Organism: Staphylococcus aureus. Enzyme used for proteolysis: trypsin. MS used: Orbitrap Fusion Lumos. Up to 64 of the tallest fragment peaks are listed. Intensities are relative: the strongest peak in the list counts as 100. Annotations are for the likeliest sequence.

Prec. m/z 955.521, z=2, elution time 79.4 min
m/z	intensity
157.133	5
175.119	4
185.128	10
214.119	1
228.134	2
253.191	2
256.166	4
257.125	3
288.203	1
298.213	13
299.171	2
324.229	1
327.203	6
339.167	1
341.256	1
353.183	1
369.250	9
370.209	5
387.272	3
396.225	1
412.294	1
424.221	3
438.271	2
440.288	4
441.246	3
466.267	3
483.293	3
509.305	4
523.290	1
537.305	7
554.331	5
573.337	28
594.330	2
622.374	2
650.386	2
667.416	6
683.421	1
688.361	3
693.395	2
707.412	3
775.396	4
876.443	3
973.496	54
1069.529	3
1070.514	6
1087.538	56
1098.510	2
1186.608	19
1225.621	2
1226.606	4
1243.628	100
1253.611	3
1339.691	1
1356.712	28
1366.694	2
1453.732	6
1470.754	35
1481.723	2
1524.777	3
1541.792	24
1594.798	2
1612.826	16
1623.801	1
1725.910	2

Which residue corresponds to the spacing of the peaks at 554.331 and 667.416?
Gap 113.085: leucine or isoleucine (L/I), residue mass 113.084.

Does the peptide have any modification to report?
No, there is none to report.

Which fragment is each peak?
y1 175.119 | y2 288.203 | y3 387.272 | y5 573.337 | y6 688.361 | y7 775.396 | y8 876.443 | y9 973.496 | y10 1087.538 | y11 1186.608 | y12 1243.628 | y13 1356.712 | y14 1470.754 | y15 1541.792 | y16 1612.826 | y17 1725.910 | b2 185.128 | b3 298.213 | b4 369.250 | b5 440.288 | b6 554.331 | b7 667.416 | y10-H2O 1069.529 | y10-NH3 1070.514 | y12-H2O 1225.621 | y12-NH3 1226.606 | y13-NH3 1339.691 | y14-NH3 1453.732 | y15-NH3 1524.777 | b6-NH3 537.305 | b7-NH3 650.386 | b8-NH3 707.412 | a2 157.133 | a4 341.256 | a5 412.294 | int. VN 214.119 | int. NL 228.134 | int. IAA 256.166 | int. AAN 257.125 | int. ANL 299.171 | int. IAAN 370.209

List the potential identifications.
AIIAANLGVNPTSDGEVIR [0.99]

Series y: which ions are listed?
y1, y2, y3, y5, y6, y7, y8, y9, y10, y11, y12, y13, y14, y15, y16 and y17.

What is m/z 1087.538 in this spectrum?
m/z 1087.538 is due to y10, that is, the last 10 residues (NPTSDGEVIR), charge 1+.

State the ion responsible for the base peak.
The peak at m/z 1243.628 belongs to y12, i.e. the last 12 residues (GVNPTSDGEVIR), charge 1+.